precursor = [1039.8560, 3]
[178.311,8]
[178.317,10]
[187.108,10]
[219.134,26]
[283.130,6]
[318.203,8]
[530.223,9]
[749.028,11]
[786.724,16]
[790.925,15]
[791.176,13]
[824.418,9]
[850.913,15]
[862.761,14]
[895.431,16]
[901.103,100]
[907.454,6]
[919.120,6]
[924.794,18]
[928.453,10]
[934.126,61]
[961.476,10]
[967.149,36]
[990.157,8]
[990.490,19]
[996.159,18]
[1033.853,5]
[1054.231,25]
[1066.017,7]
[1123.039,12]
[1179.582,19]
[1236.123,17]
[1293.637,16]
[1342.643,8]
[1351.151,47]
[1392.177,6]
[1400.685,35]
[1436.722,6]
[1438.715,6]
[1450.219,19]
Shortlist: {"NKDDC[Carbamidomethyl]VKRGEGRAVN[Deamidated]ITSENLIDDVVSL": "60%", "N[Deamidated]KDDC[Carbamidomethyl]VKRGEGRAVNITSENLIDDVVSL": "10%"}
Same sequence; the site is what is uncertain.
Fragment annotation, assuming the first: 1351.151 is b24^2+ | 1400.685 is b25^2+ | 219.134 is y2 | 1450.219 is b26^2+ | 1179.582 is b21^2+ | 1236.123 is b22^2+ | 1293.637 is b23^2+ | 850.913 is b15^2+ | 1123.039 is b20^2+ | 318.203 is y3 | 1342.643 is b24-NH3^2+ | 1066.017 is b19^2+ | 1392.177 is b25-NH3^2+ | 907.454 is b16^2+ | 1033.853 is p-H2O^3+

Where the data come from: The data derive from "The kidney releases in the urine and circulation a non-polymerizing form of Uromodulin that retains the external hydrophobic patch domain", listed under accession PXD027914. The analysed material came from Homo sapiens. The peptides come from proteins digested with chymotrypsin. Fragmentation | HCD.